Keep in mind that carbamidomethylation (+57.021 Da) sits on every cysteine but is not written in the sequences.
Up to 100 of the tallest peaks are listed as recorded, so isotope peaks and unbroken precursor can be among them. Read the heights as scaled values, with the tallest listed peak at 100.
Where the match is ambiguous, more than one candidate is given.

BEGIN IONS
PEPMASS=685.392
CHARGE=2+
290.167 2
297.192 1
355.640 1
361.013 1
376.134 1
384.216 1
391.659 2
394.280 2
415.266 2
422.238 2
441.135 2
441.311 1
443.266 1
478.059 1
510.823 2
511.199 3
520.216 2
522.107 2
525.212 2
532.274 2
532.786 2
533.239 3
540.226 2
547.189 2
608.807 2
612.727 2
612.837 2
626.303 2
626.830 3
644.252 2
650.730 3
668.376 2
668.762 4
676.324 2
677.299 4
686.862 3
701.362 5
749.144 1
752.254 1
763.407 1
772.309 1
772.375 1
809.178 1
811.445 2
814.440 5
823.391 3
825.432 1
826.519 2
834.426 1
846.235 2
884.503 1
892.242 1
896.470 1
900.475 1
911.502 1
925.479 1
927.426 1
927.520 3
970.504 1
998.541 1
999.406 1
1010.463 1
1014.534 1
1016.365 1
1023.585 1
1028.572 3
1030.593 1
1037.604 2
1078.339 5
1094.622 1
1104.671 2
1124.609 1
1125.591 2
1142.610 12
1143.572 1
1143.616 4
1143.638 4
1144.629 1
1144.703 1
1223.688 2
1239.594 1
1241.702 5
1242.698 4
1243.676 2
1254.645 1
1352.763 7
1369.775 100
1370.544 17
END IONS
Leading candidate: KVNTLIRPDGEK
Certainty: almost certain
Modifications: none; Elemental formula: C59H104N18O19; Calculated mass: 1368.7725 Da; Bonds covered: 9 of 11; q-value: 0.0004; Observed mass: 1368.769 Da; Termini: one end was not made by the enzyme; Order not fixed by the main ion series: R7-D9
Fragment annotation: 415.266 = a4; 443.266 = b4; 612.837 = y11-NH3²⁺; 701.362 = y6; 814.440 = y7; 927.520 = y8; 1028.572 = y9; 1037.604 = b9; 1094.622 = b10; 1124.609 = y10-H2O; 1125.591 = y10-NH3; 1142.610 = y10; 1143.616 = y10 M+1; 1144.629 = y10 M+2; 1223.688 = b11; 1241.702 = y11; 1242.698 = y11 M+1; 1369.775 = prec

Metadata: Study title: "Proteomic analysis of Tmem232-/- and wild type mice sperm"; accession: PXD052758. This sample is of Mus musculus origin. The sample: material: sperm from caudal epididymis; time: 8 weeks old; multiplexed genotypes: Tmem232 knockout and wild type. The digest was prepared with trypsin. Instrument: timsTOF Pro. Processing: isotope clusters collapsed and converted to charge 1; other peaks left as measured.